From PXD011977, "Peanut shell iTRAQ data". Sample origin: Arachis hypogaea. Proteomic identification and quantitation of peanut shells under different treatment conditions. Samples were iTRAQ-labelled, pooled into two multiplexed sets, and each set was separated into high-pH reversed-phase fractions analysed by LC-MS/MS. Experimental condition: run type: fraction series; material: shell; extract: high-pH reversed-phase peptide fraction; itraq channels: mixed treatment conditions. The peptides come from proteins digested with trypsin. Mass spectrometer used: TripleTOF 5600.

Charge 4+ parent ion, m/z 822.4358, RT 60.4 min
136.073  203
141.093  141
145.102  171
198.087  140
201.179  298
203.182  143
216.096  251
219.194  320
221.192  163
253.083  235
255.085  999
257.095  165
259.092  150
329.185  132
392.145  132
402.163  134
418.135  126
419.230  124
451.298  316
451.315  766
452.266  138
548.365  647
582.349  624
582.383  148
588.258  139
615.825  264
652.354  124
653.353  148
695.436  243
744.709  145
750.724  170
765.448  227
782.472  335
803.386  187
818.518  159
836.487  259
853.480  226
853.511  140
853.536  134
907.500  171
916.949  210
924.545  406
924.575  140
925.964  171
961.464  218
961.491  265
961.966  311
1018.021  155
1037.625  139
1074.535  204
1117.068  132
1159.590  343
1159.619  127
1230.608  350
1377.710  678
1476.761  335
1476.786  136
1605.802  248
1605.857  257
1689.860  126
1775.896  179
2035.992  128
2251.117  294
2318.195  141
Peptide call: [+304.2054]-FEALAAHDAFVETSGALNTIAASLMK[+304.2054] 99%
Molecular formula: C133[13C]14H236N36[15N]2O44S
Mass error: -11.8 ppm
Explained intensity: 40%
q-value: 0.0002
Ions assigned: 198.087: SGA-H2O internal, 216.096: SGA internal, 451.315: y_1, 582.349: y_2, 615.825: b_9++, 652.354: b_3, 695.436: y_3, 765.448: b_4, 782.472: y_4, 836.487: b_5, 853.511: y_5, 916.949: b_15-H2O++, 924.545: y_6, 925.964: b_15++, 961.491: b_16++, 1018.021: b_17++, 1037.625: y_7, 1117.068: b_19-NH3++, 1159.619: b_8, 1377.710: b_10, 1476.786: b_11, 1605.802: b_12, 1775.896: b_14-H2O